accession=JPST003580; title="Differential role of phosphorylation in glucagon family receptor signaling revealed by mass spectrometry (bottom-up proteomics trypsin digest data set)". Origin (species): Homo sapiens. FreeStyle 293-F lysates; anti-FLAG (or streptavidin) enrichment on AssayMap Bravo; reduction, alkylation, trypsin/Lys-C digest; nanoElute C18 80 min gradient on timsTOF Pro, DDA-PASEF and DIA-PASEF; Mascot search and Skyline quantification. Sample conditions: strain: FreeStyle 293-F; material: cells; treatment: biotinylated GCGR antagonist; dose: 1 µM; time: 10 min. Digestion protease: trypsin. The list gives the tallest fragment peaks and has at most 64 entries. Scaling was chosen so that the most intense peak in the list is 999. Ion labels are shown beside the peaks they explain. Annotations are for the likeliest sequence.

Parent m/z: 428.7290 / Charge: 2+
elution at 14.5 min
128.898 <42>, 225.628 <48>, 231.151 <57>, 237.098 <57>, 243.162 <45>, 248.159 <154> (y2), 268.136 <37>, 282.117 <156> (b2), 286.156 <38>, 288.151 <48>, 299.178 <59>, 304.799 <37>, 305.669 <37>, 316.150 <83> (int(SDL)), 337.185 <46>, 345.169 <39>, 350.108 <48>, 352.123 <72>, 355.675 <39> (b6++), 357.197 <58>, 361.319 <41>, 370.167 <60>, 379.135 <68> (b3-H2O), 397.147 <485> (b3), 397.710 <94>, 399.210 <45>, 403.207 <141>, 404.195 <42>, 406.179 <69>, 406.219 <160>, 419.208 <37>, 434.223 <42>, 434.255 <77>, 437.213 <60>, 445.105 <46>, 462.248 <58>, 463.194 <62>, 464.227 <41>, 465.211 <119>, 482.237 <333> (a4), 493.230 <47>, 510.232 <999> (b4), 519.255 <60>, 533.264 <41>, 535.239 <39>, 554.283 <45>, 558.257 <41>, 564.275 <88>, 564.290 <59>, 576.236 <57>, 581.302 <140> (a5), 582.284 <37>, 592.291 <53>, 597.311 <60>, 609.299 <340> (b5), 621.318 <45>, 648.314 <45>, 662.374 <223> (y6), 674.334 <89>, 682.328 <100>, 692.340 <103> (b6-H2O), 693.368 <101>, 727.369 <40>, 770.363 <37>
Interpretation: (cam)-HSDLVTK
Est. probability: 0.55
Close rivals: H(cam)SDLVTK (confidence 0.30)
Positional isomers that this scan does not fully resolve.
Protein match: Acetyl-CoA carboxylase 1 (ACACA, Q13085)
Species: Homo sapiens
Neutral mass: 855.443 Da